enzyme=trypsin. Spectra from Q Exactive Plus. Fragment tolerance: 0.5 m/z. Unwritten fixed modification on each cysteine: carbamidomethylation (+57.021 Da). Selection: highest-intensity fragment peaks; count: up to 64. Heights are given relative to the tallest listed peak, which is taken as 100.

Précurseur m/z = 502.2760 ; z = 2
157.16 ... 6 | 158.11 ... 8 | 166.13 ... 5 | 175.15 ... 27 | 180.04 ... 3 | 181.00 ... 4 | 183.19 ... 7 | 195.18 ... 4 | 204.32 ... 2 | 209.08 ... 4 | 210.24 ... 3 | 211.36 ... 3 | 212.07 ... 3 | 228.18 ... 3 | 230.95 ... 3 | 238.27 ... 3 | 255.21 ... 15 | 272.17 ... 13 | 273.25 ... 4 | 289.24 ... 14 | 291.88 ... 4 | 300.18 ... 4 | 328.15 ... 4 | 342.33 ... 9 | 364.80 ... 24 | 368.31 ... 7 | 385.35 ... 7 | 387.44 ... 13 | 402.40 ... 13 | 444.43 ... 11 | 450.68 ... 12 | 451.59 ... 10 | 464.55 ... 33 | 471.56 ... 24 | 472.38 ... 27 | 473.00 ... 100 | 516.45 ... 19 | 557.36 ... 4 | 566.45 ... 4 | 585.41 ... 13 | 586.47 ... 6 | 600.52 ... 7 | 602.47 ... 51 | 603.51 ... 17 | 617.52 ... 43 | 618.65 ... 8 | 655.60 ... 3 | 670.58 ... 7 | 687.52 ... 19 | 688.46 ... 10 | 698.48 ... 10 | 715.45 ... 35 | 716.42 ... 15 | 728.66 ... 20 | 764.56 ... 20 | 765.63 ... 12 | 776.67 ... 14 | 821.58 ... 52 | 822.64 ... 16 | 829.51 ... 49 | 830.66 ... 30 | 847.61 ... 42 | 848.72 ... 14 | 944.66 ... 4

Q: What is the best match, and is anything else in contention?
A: [Delta:H(2)C(2)]-RGFTNINR
Estimated probability: 90%

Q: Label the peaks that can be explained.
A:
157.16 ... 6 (y_1-H2O) | 158.11 ... 8 (none) | 166.13 ... 5 (none) | 175.15 ... 27 (y_1) | 180.04 ... 3 (none) | 181.00 ... 4 (none) | 183.19 ... 7 (b_1) | 195.18 ... 4 (none) | 204.32 ... 2 (none) | 209.08 ... 4 (none) | 210.24 ... 3 (none) | 211.36 ... 3 (none) | 212.07 ... 3 (none) | 228.18 ... 3 (none) | 230.95 ... 3 (none) | 238.27 ... 3 (none) | 255.21 ... 15 (none) | 272.17 ... 13 (none) | 273.25 ... 4 (none) | 289.24 ... 14 (y_2) | 291.88 ... 4 (none) | 300.18 ... 4 (none) | 328.15 ... 4 (none) | 342.33 ... 9 (none) | 364.80 ... 24 (none) | 368.31 ... 7 (none) | 385.35 ... 7 (y_3-NH3) | 387.44 ... 13 (b_3) | 402.40 ... 13 (y_3) | 444.43 ... 11 (none) | 450.68 ... 12 (none) | 451.59 ... 10 (none) | 464.55 ... 33 (none) | 471.56 ... 24 (none) | 472.38 ... 27 (none) | 473.00 ... 100 (none) | 516.45 ... 19 (y_4) | 557.36 ... 4 (none) | 566.45 ... 4 (none) | 585.41 ... 13 (b_5-NH3) | 586.47 ... 6 (b_5-NH3 M+1) | 600.52 ... 7 (y_5-NH3) | 602.47 ... 51 (b_5) | 603.51 ... 17 (b_5 M+1) | 617.52 ... 43 (y_5) | 618.65 ... 8 (y_5 M+1) | 655.60 ... 3 (none) | 670.58 ... 7 (none) | 687.52 ... 19 (a_6) | 688.46 ... 10 (none) | 698.48 ... 10 (b_6-NH3) | 715.45 ... 35 (b_6) | 716.42 ... 15 (b_6 M+1) | 728.66 ... 20 (none) | 764.56 ... 20 (y_6) | 765.63 ... 12 (y_6 M+1) | 776.67 ... 14 (none) | 821.58 ... 52 (y_7) | 822.64 ... 16 (y_7 M+1) | 829.51 ... 49 (b_7) | 830.66 ... 30 (b_7 M+1) | 847.61 ... 42 (none) | 848.72 ... 14 (none) | 944.66 ... 4 (none)

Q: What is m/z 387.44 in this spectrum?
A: Peak m/z 387.44 -> b_3: the first 3 residues (RGF), charge 1+.

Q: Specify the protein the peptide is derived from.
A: Large ribosomal subunit protein uL15 (rplO, P19946), residues 64 to 71.

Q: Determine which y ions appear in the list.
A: y1, y2, y3, y4, y5, y6 and y7.

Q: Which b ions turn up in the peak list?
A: b1, b3, b5, b6 and b7.